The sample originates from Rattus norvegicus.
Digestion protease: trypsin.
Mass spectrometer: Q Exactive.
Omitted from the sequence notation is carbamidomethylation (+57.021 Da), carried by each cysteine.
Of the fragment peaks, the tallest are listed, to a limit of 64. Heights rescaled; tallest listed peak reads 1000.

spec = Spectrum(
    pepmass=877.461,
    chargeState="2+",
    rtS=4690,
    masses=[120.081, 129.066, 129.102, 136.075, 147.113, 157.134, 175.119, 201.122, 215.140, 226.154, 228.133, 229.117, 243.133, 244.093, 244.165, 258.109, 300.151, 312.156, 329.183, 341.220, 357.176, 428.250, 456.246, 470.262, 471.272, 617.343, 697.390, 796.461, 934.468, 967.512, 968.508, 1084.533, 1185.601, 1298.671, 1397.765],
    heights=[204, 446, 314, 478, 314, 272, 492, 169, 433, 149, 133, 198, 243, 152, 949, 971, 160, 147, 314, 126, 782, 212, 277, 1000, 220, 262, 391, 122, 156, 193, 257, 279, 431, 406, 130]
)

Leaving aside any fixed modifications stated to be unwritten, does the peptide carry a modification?
The answer is no.

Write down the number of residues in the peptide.
Peptide length = 17 residues.

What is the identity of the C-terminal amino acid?
Lysine, symbol K.

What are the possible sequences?
GAEVVLTCQVGGLPEPK - 99%

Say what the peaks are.
129.066: b2+ | 129.102: y1-H2O+ | 147.113: y1+ | 201.122: internal-EV-CO | 215.140: internal-LT | 226.154: y2-H2O+ | 228.133: internal-QV | 229.117: internal-EV | 244.165: y2+ | 258.109: b3+ | 329.183: a4+ | 357.176: b4+ | 428.250: a5+ | 456.246: b5+ | 470.262: y4+ | 697.390: y7+ | 796.461: y8+ | 1084.533: y10+ | 1185.601: y11+ | 1298.671: y12+ | 1397.765: y13+

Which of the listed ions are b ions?
b2, b3, b4 and b5.

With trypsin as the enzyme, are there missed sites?
No, none.

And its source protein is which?
Obscurin-like protein 1 (Obsl1, D3ZZ80), residues 142 to 158; it is shared, with other genes numbering 1.